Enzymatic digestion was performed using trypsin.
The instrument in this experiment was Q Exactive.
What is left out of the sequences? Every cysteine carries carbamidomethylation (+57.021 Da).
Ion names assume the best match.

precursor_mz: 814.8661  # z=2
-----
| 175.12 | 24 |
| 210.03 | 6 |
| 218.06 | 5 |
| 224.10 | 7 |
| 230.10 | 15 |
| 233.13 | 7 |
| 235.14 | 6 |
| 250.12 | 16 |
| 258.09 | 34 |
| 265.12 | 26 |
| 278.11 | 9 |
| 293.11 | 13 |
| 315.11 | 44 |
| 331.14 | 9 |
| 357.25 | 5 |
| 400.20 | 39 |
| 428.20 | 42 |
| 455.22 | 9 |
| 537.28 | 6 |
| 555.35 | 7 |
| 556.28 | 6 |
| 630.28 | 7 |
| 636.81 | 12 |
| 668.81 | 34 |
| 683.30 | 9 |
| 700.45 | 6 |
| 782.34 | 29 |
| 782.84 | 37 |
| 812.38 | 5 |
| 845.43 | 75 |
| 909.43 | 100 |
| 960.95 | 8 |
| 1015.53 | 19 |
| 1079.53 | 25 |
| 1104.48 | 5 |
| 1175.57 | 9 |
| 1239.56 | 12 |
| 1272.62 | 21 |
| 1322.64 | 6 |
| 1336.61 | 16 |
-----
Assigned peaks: 175.12 y1 +R; 537.28 y4 +YAQ; 812.38 y6 +QM(+15.99); 909.43 y7 +P; 455.22 y7++; 1079.53 y9 +GL; 1239.56 y10 +C; 1336.61 y11 +P; 668.81 y11++; 293.11 b2 +YE; 845.43 y7-CH4SO; 1015.53 y9-CH4SO; 1175.57 y10-CH4SO; 1272.62 y11-CH4SO; 636.81 y11-CH4SO++; 265.12 a2; 315.11 internal PCG; 331.14 internal CGL; 428.20 internal PCGL
Proposed peptide: YEPCGLPQM(+15.99)YAQR, probability 99%
Chemical formula: C70H105N19O22S2 | Calculated monoisotopic mass: 1627.7123 Da | Error: +3.3 ppm | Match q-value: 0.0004 | Precursor neutral mass: 1627.718 Da